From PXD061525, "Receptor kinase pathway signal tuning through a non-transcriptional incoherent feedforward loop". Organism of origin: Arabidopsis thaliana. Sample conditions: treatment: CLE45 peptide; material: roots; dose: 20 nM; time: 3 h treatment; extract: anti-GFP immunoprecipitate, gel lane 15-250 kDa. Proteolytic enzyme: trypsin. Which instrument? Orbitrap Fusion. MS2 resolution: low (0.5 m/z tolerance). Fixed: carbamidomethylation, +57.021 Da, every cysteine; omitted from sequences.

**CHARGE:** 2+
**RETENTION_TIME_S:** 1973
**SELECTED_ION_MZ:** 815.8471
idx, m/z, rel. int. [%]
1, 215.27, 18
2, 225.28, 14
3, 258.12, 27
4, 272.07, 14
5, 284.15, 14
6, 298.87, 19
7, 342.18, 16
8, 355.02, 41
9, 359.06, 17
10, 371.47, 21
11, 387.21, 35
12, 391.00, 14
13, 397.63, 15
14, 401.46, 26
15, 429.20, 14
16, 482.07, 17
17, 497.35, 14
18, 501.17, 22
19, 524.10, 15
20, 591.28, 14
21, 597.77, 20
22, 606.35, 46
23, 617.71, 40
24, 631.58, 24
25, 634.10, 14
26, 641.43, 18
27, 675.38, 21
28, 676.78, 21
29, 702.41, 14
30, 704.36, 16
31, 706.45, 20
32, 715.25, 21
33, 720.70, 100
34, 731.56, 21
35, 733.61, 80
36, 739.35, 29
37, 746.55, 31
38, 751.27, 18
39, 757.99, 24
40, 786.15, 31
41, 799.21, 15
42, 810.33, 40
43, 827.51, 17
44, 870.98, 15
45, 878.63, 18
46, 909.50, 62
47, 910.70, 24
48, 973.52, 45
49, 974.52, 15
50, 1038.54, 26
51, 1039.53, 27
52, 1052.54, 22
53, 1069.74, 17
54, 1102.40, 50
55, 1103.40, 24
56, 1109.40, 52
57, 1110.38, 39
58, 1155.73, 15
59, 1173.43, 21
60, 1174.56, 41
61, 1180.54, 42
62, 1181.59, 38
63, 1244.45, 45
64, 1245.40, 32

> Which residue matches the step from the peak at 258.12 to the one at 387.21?
With a residue mass of 129.04, glutamate (E) matches the gap of 129.09.

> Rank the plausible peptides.
SGIEAAEYACEM(+15.99)QR
Match probability: 0.99
Other contenders: none found

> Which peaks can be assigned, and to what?
- 1102.40: y8
- 973.52: y7
- 1244.45: y10
- 810.33: y6
- 387.21: b4
- 1245.40: y10 iso1
- 739.35: y5
- 258.12: b3
- 1103.40: y8 iso1
- 1052.54: b10
- 1173.43: y9
- 974.52: y7 iso1

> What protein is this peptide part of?
Glutamyl-tRNA(Gln) amidotransferase subunit B, chloroplastic/mitochondrial (GATB, Q9FV81), residues 232 to 245.

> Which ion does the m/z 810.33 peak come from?
At m/z 810.33 the ion is y6, which denotes the last 6 residues (ACEMQR), charge 1+.